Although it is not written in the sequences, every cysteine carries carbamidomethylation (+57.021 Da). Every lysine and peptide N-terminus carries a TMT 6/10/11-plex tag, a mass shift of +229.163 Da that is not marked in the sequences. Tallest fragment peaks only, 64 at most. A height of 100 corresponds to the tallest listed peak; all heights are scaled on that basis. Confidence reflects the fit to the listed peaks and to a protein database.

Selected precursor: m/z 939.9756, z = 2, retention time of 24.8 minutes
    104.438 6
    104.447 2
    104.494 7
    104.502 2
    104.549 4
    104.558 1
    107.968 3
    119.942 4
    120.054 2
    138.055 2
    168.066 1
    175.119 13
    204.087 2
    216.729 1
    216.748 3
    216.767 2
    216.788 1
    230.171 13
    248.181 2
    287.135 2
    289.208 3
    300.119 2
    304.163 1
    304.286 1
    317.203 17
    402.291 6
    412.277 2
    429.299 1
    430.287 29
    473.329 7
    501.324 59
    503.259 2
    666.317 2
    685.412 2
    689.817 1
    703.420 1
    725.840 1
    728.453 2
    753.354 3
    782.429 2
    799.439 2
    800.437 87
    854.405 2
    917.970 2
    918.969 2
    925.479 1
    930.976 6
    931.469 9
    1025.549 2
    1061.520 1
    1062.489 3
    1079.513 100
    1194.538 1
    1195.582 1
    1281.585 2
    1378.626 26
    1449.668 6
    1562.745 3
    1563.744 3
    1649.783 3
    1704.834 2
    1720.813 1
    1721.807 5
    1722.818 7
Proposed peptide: SLAPSDPQTSYAQER 0.99
Chemical formula: C77[13C]4H128N21[15N]O29 | Calculated monoisotopic mass: 1877.9322 Da | Error: +2.4 ppm | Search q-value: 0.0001 | Protein match: Paternally-expressed gene 3 protein (Peg3, A0A8I5Y6D0) | Protein positions: 974-988 | Organism: Rattus norvegicus | Measured neutral mass: 1877.937 Da
Assigned peaks: 175.12 (y1+); 304.16 (y2+); 503.26 (y4+); 666.32 (y5+); 753.35 (y6+); 854.41 (y7+); 1079.51 (y9+); 1194.54 (y10+); 1281.59 (y11+); 1378.63 (y12+); 689.82 (y12++); 1449.67 (y13+); 1562.75 (y14+); 317.20 (b1+); 430.29 (b2+); 501.32 (b3+); 685.41 (b5+); 800.44 (b6+); 1025.55 (b8+); 1704.83 (b14+); 287.14 (y2-NH3+); 1062.49 (y9-NH3+); 412.28 (b2-H2O+); 782.43 (b6-H2O+); 289.21 (a1+); 402.29 (a2+); 473.33 (a3+); 930.98 (prec-H2O++); 931.47 (prec-NH3++); 300.12 (internal PSD); 230.17 (whole tag); 1563.74 (y14+ isotope)

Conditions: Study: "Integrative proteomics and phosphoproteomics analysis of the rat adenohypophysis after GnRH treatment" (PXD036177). Species sampled: Rattus norvegicus. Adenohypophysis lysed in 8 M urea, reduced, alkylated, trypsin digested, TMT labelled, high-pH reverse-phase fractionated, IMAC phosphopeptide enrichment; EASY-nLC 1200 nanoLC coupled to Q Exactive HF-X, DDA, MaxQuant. The digestion used trypsin. Dissociation method: HCD.